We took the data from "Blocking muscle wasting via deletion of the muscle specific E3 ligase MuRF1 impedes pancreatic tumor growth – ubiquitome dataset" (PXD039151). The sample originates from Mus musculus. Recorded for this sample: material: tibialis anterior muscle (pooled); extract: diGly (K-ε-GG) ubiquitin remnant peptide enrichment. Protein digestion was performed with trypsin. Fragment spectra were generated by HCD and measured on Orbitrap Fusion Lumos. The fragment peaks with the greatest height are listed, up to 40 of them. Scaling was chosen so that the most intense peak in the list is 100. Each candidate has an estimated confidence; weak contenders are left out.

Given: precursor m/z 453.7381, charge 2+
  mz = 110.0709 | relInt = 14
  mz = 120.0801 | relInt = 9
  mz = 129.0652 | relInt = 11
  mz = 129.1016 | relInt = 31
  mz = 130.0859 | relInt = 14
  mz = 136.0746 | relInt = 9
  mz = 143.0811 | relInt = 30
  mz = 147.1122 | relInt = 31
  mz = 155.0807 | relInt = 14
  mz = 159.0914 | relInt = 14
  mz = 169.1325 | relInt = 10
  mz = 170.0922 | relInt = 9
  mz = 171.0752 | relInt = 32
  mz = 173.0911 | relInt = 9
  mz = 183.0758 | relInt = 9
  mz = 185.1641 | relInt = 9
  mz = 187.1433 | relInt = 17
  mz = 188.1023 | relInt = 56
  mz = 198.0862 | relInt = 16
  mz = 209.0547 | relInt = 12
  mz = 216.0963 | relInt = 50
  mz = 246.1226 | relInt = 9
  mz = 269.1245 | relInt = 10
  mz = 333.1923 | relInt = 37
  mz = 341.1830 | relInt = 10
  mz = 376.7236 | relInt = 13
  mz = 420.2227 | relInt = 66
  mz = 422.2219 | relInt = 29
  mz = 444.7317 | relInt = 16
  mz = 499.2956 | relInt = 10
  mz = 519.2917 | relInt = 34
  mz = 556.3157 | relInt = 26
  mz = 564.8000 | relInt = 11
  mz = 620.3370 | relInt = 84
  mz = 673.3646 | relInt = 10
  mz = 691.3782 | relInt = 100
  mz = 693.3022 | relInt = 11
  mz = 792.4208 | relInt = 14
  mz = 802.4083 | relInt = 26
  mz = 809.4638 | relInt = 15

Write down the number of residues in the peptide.
Peptide length = 8 residues.

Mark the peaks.
y1 +K = 147.1122; y2 +W = 333.1923; y3 +S = 420.2227; y4 +V = 519.2917; y5 +T = 620.3370; y6 +A = 691.3782; y7 +T = 792.4208; b2 +NT = 216.0963; y1-18 = 129.1016; y1-17 = 130.0859; y6-18 = 673.3646; b2-18 = 198.0862; b3-18 = 269.1245; a2 = 188.1023; precursor-18^2 = 444.7317; int. TA-18 = 155.0807; int. TA = 173.0911; Imm-W = 159.0914

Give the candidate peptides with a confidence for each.
#1 NTATVSWK (almost certain, 99%)

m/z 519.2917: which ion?
The peak at m/z 519.2917 is y4: the last 4 residues (VSWK), charge 1+.

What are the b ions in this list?
b2.